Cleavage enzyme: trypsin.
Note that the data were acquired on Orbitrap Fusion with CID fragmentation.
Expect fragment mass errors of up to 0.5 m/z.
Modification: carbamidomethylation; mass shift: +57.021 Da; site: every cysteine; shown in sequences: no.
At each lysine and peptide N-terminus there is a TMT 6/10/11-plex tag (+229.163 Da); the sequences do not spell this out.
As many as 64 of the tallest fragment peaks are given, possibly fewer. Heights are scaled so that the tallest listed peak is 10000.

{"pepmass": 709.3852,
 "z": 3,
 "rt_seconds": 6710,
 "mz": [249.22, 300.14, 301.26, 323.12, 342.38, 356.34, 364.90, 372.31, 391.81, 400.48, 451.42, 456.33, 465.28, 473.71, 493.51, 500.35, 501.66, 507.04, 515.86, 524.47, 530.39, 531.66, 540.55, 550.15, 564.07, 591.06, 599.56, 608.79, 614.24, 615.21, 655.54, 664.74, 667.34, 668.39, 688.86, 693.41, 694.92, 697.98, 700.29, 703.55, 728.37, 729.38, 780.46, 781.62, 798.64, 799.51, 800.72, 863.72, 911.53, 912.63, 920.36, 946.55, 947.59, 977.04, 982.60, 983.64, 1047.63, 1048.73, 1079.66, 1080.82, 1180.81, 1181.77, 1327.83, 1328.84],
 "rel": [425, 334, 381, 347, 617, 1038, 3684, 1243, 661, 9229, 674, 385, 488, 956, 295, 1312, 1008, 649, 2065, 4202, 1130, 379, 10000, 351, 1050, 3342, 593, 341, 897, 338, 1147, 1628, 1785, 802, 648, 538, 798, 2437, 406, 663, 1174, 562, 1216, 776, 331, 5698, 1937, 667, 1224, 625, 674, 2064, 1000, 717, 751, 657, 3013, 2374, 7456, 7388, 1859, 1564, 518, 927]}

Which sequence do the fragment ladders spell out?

The precursor ion (m/z 709.3852, charge 3+) has a neutral mass of 2125.134 Da.

The y-ion series, read from the C-terminus, with a start of 19.018 (water plus a proton):
y(n) 530.39: +511.37 = unidentified residues
y(n) 667.34: +136.95 = H
y(n) 780.46: +113.12 = L/I
y(n) 911.53: +131.07 = M
y(n) 982.60: +71.07 = A
y(n) 1079.66: +97.06 = P
y(n) 1180.81: +101.15 = T
y(n) 1327.83: +147.02 = F
How far from the last y ion to MH+? 798.31 = unidentified residues

b series | from N-terminus | start H+ (1.007):
b1 301.26: +300.25 = A with the terminal +229.16
b2 372.31: +71.05 = A
b3 500.35: +128.04 = Q
b5 728.37: +228.02 = possibly D + L/I, or E + V, or M + P, or N + N (order not shown)
b6 799.51: +71.14 = A
b7 946.55: +147.04 = F
b8 1047.63: +101.08 = T

Reading, N- to C-terminus: AAQ[gap 228.02]AFTPAMLH[gap 511.37] (unresolved stretches are given as masses). Leu and Ile weigh the same, so both are written L.

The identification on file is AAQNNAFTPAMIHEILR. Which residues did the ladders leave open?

NN weighs 228.086, for the gap of 228.02.
EILR weighs 511.312, for the gap of 511.37.
The whole peptide comes to 2125.131 Da, against 2125.134 measured.

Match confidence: 99%
Fragment annotation: 540.55 y9++ | 400.48 b6++ | 1079.66 y9 | 799.51 b6 | 524.47 b8++ | 364.90 b5++ | 591.06 y10++ | 1047.63 b8 | 1048.73 b8 isotope | 946.55 b7 | 1180.81 y10 | 667.34 y5 | 664.74 y11++ or b11-H2O++ | 1181.77 y10 isotope | 500.35 b3 | 372.31 b2 | 911.53 y7 | 780.46 y6 | 728.37 b5 | 655.54 y11-H2O++ | 530.39 y4 | 564.07 b9-H2O++ | 947.59 b7 isotope | 668.39 y5 isotope | 781.62 y6 isotope | 982.60 y8 | 863.72 b14++ | 703.55 parent-H2O+++ | 912.63 y7 isotope | 599.56 b10-H2O++ | 729.38 b5 isotope | 1327.83 y11 | 456.33 y7++ | 301.26 b1